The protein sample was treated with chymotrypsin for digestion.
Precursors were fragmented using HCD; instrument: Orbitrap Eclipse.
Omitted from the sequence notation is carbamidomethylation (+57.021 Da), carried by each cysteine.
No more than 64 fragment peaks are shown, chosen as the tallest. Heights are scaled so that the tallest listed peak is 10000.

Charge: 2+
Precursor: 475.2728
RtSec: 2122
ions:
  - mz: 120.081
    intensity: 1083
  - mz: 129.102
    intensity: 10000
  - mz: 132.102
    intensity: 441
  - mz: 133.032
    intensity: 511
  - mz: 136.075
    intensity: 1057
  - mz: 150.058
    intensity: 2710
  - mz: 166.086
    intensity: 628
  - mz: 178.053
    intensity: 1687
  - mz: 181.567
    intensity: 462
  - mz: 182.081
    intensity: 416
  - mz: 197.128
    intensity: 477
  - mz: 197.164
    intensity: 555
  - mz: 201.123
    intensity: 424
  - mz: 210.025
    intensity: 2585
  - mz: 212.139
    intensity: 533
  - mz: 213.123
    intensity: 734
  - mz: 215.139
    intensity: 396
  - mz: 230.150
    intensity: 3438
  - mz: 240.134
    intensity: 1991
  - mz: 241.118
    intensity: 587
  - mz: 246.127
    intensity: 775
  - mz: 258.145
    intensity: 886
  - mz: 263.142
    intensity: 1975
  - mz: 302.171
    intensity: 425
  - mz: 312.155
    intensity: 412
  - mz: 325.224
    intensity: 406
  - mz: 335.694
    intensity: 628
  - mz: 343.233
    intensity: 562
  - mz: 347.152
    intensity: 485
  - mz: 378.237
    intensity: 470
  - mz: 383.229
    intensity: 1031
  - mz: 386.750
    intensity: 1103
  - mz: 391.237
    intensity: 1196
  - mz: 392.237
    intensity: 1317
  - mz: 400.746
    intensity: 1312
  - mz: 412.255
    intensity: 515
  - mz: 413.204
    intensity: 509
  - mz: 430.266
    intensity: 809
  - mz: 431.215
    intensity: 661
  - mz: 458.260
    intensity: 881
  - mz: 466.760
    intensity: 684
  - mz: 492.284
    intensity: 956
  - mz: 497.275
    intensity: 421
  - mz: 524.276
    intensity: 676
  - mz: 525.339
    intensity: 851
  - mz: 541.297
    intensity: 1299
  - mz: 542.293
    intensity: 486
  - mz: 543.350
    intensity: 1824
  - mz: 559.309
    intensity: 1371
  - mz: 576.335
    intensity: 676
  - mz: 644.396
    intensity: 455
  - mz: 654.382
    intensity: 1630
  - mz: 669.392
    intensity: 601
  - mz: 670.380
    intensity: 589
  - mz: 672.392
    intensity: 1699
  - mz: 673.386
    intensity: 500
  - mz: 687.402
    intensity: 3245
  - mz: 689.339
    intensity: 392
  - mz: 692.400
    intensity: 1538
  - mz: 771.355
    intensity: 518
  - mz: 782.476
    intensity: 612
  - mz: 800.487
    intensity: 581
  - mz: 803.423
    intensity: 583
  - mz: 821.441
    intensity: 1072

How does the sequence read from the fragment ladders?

Precursor m/z 475.2728, charge 2+, neutral mass 948.531 Da.

In the y series, reading runs from the C-terminus and begins at water plus a proton (19.018):
y1 150.058: +131.040 = M
y2 263.142: +113.084 = L/I
y3 391.237: +128.095 = K
y4 492.284: +101.047 = T
y6 692.400: +200.116 = maybe L/I + S, or T + V; order not shown
y7 821.441: +129.041 = E
Whole peptide (MH+) minus the last y ion: 128.10 = K

b series, read from the N-terminus, beginning at a proton (1.007):
b2 258.145: +257.138 = maybe E + K, or R + T; order not shown
b4 458.260: +200.115 = maybe L/I + S, or T + V; order not shown
b5 559.309: +101.049 = T
b6 687.402: +128.093 = K
b7 800.487: +113.085 = L/I
From the last b ion up to MH+ less water: 131.04 = M

So far the sequence reads KE<gap 200.115>TKLM, with masses in place of the unread parts. L = Leu or Ile.

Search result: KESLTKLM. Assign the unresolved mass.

200.115 = SL (calculated 200.116)
Total: 948.531 Da calculated, 948.531 Da from the precursor.

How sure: 99%
Explained peaks: 150.058 y1, 263.142 y2, 391.237 y3, 492.284 y4, 692.400 y6, 821.441 y7, 258.145 b2, 458.260 b4, 559.309 b5, 687.402 b6, 800.487 b7, 400.746 b7++, 240.134 b2-H2O, 241.118 b2-NH3, 541.297 b5-H2O, 669.392 b6-H2O, 670.380 b6-NH3, 335.694 b6-NH3++, 782.476 b7-H2O, 392.237 b7-NH3++, 230.150 a2, 430.266 a4, 466.760 precursor-NH3++, 197.128 int(LT-H2O), 201.123 int(SL), 215.139 int(LT), 302.171 int(SLT), 325.224 int(LTK-H2O), 343.233 int(LTK), 431.215 int(ESLT)